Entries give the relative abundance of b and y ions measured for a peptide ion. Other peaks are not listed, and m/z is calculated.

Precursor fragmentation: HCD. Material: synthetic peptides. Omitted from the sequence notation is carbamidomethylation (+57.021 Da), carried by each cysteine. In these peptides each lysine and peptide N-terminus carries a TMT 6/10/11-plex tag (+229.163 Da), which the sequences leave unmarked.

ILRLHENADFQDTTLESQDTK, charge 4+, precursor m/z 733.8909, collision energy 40
288.199[200] [b5+++] 343.254[700] [b1] 369.228[300] [b7+++] 376.276[2800] [y1] 431.249[1000] [b9+++] 431.795[400] [b5++] 456.338[200] [b2] 477.323[4099] [y2] 480.272[100] [b10+++] 496.316[600] [b6++]
522.958[200] [b11+++] 553.338[1000] [b7++] 561.300[300] [b12+++] 588.856[1000] [b8++] 592.350[3101] [y3] 646.370[10000] [b9++] 719.904[2500] [b10++] 720.409[3000] [y4] 783.933[2100] [b11++] 807.441[2200] [y5]
841.447[3701] [b12++] 862.582[200] [b5] 891.970[400] [b13++] 936.484[1100] [y6] 942.494[200] [b14++] 991.625[200] [b6] 1049.568[200] [y7] 1150.615[300] [y8] 1291.732[600] [b9]

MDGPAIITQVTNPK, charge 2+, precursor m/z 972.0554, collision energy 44
361.211[1899] [b1] 376.276[2100] [y1] 473.328[10000] [y2] 476.238[7998] [b2] 533.259[2300] [b3] 587.371[900] [y3] 630.312[1100] [b4] 688.419[1100] [y4] 701.349[6401] [b5] 814.433[4199] [b6]
915.546[200] [y6] 927.517[1700] [b7] 1016.594[300] [y7] 1028.565[700] [b8] 1129.678[200] [y8] 1156.623[700] [b9] 1255.692[200] [b10] 1470.782[200] [b12]

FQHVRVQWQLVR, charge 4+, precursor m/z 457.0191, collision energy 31
175.119[4680] [y1] 194.139[213] [y3++] 274.187[2554] [y2] 299.847[425] [b5+++] 321.682[1489] [b3++] 332.870[213] [b6+++] 371.216[425] [b4++] 375.556[1702] [b7+++] 377.239[1702] [b1] 387.271[7661] [y3]
437.582[1702] [b8+++] 440.926[425] [y10+++] 449.266[1064] [b5++] 480.268[851] [b9+++] 498.801[1489] [b6++] 505.297[4043] [b2] 515.330[3403] [y4] 542.822[2128] [y8++] 550.986[425] [b11+++] 562.830[10000] [b7++]
592.357[4468] [y9++] 655.870[2554] [b8++] 660.886[1702] [y10++] 701.409[1064] [y5] 719.899[1489] [b9++] 741.424[213] [b4] 928.536[213] [y7]

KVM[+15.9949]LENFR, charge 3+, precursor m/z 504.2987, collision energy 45
175.119[10000] [y1] 294.218[5000] [b1++] 322.187[2000] [y2] 343.752[4900] [b2++] 417.270[1600] [b3++] 436.230[4700] [y3] 473.812[300] [b4++] 538.333[300] [b5++] 565.273[1801] [y4] 587.428[1100] [b1]
595.354[300] [b6++] 678.357[2500] [y5] 686.497[400] [b2]

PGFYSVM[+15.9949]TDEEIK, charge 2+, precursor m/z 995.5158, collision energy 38
327.223[100] [b1] 376.276[4900] [y1] 384.244[1700] [b2] 489.360[2300] [y2] 531.313[2900] [b3] 618.402[1200] [y3] 694.376[2100] [b4] 747.445[2300] [y4] 781.408[2400] [b5] 862.472[1700] [y5]
880.477[1500] [b6] 963.520[10000] [y6] 1027.512[200] [b7]

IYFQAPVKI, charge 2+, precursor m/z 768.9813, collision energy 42
343.254[10000] [b1] 489.360[4199] [y2] 506.318[6401] [b2] 588.428[500] [y3] 653.386[3701] [b3] 685.481[7998] [y4] 703.434[600] [b8++] 756.518[2600] [y5] 781.445[5200] [b4] 852.482[2800] [b5]
884.577[500] [y6] 949.534[1600] [b6] 1031.645[600] [y7] 1048.603[300] [b7] 1194.708[600] [y8]

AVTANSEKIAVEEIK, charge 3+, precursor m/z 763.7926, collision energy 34
301.207[6362] [b1] 376.276[7271] [y1] 400.276[5151] [b2] 489.360[4546] [y2] 501.323[2424] [b3] 572.361[1515] [b4] 618.402[3635] [y3] 630.372[10000] [b8++] 686.403[2122] [b5] 686.914[8486] [b9++]
694.450[4849] [y8++] 722.432[9092] [b10++] 747.445[5757] [y4] 758.971[909] [y9++] 771.966[6060] [b11++] 773.435[909] [b6] 802.487[1515] [y10++] 836.488[3635] [b12++] 846.513[3030] [y5] 859.509[1515] [y11++]
895.027[1515] [y12++] 901.009[5151] [b13++] 902.478[1515] [b7] 917.551[4849] [y6] 945.551[2424] [y13++] 957.551[1818] [b14++] 995.085[2727] [y14++] 1030.635[3940] [y7]

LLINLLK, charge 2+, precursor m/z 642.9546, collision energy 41
343.254[10000] [b1] 376.276[6602] [y1] 456.338[9502] [b2] 489.360[4299] [y2] 569.422[4099] [b3] 602.444[2400] [y3] 683.465[6499] [b4] 716.487[5000] [y4] 796.549[3401] [b5] 829.571[3101] [y5]
909.633[1400] [b6] 942.655[2700] [y6]

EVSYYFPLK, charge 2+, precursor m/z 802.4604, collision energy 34
359.213[5098] [b1] 376.276[5098] [y1] 458.281[3301] [b2] 489.360[500] [y2] 545.313[2800] [b3] 586.413[10000] [y3] 708.377[3000] [b4] 733.481[3601] [y4] 871.440[4399] [b5] 896.544[1801] [y5]
1018.508[3501] [b6] 1059.608[700] [y6] 1115.561[100] [b7] 1146.640[1500] [y7] 1228.645[500] [b8] 1245.708[900] [y8]

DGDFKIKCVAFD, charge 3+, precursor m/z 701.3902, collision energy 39
134.045[100] [y1] 281.113[1400] [y2] 345.197[4500] [b1] 352.150[100] [y3] 402.219[700] [b2] 511.290[2300] [b5++] 517.246[10000] [b3] 567.832[1300] [b6++] 664.314[700] [b4] 719.928[300] [y8++]
746.461[300] [b7++] 793.462[2000] [y9++] 826.476[300] [b8++] 876.010[300] [b9++] 879.487[1200] [y11++] 911.529[300] [b10++] 968.507[1100] [y6] 1021.572[400] [b5] 1081.591[500] [y7] 1134.656[300] [b6]

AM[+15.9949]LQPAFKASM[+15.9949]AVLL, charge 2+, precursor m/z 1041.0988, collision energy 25
301.207[1000] [b1] 448.243[800] [b2] 561.327[1000] [b3] 681.404[1000] [b8++] 689.385[4800] [b4] 716.923[1200] [b9++] 760.439[700] [b10++] 760.939[600] [y12++] 833.957[1100] [b11++] 857.475[500] [b6]
869.475[3201] [b12++] 919.009[10000] [b13++] 975.551[8901] [b14++] 1004.544[600] [b7] 1077.654[700] [y8] 1392.812[2200] [y11] 1520.871[400] [y12]

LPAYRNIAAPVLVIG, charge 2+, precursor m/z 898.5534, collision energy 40
189.123[1500] [y2] 343.254[10000] [b1] 440.307[300] [b2] 511.344[1000] [b3] 529.321[1400] [b7++] 564.840[3301] [b8++] 600.359[6802] [b9++] 648.885[9302] [b10++] 674.407[800] [b4] 698.419[10000] [b11++]
754.961[4500] [b12++] 804.495[600] [b13++] 944.552[300] [b6] 1057.636[200] [b7] 1122.699[200] [y11] 1128.673[900] [b8] 1199.710[1899] [b9] 1296.763[200] [b10] 1395.831[1100] [b11] 1453.853[2400] [y14]
1508.915[500] [b12]